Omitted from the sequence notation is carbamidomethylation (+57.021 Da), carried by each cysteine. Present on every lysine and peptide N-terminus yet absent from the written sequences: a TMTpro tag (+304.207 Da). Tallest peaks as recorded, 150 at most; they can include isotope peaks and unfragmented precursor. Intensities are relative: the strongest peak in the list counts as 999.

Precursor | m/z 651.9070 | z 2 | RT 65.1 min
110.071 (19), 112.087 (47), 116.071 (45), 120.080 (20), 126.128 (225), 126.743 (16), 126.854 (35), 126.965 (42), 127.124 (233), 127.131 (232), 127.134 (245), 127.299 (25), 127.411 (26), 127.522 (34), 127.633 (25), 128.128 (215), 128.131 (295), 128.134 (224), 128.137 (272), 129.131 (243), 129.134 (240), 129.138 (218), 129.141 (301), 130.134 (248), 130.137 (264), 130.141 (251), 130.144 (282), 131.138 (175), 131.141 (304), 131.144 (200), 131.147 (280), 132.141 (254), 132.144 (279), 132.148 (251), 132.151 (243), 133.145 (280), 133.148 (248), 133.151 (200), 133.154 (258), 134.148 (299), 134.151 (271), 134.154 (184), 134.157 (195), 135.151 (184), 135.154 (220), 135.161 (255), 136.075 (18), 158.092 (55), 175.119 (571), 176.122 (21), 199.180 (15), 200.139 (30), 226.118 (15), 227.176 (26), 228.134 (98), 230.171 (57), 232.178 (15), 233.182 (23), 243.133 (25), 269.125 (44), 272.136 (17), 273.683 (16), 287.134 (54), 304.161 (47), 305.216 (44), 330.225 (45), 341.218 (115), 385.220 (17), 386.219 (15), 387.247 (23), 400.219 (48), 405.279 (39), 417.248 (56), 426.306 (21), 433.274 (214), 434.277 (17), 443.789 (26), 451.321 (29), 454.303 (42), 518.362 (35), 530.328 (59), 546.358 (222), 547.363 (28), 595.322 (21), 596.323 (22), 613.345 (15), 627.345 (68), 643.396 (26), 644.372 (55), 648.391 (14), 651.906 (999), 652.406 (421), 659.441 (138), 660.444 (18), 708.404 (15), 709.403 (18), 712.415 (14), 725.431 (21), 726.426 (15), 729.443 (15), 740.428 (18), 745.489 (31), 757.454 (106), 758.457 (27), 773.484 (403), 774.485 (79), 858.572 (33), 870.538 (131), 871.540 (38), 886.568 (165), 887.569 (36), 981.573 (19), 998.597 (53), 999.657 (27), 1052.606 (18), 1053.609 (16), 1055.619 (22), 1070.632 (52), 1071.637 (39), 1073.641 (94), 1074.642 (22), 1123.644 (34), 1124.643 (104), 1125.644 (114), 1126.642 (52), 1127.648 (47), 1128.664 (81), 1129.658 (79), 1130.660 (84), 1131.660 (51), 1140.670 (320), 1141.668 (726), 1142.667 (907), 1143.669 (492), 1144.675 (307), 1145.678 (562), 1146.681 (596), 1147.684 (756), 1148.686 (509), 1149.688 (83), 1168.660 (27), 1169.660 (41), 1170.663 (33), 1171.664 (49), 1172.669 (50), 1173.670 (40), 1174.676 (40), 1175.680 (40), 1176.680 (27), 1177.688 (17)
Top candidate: QILNIIER (confident, 99%)
Mods: only the fixed ones; Monoisotopic mass: 1301.7992 Da; Error: +0.2 ppm; Matched intensity: 63%; Cleavages seen: 7 of 7; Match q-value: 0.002; Species: Homo sapiens; Stretches of unproven order: none
Fragment annotation: 112.087 R-NH3 immonium, 126.128 reporter, 127.124 reporter, 127.131 reporter, 127.134 reporter, 128.128 reporter, 128.131 reporter, 128.134 reporter, 128.137 reporter, 129.131 reporter, 129.134 reporter, 129.138 reporter, 129.141 reporter, 130.134 reporter, 130.137 reporter, 130.141 reporter, 130.144 reporter, 131.138 reporter, 131.141 reporter, 131.144 reporter, 131.147 reporter, 132.141 reporter, 132.144 reporter, 132.148 reporter, 132.151 reporter, 133.145 reporter, 133.148 reporter, 133.151 reporter, 133.154 reporter, 134.148 reporter, 134.151 reporter, 134.154 reporter, 134.157 reporter, 135.151 reporter, 135.154 reporter, 135.161 reporter, 158.092 y1-NH3, 175.119 y1, 176.122 y1 13C, 287.134 y2-NH3, 304.161 y2, 305.216 tag ion, 341.218 internal ILN, 400.219 y3-NH3, 405.279 a1, 417.248 y3, 433.274 b1, 434.277 b1 13C, 454.303 internal ILNI, 518.362 a2, 530.328 y4, 546.358 b2, 547.363 b2 13C, 627.345 y5-NH3, 643.396 prec-NH3²⁺, 644.372 y5, 651.906 prec²⁺, 652.406 prec²⁺ 13C, 659.441 b3, 660.444 b3 13C, 740.428 y6-NH3, 745.489 a4, 757.454 y6, 758.457 y6 13C, 773.484 b4, 774.485 b4 13C, 858.572 a5, 870.538 y7, 871.540 y7 13C, 886.568 b5, 887.569 b5 13C, 999.657 b6

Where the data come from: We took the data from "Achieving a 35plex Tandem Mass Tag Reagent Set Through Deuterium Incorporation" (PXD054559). Taxon: Homo sapiens. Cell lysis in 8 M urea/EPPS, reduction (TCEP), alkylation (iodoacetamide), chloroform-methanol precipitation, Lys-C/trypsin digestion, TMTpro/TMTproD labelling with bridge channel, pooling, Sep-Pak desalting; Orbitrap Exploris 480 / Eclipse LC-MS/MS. Recorded for this sample: material: cells. Proteins were subjected to digestion with trypsin. Fragmentation method: HCD.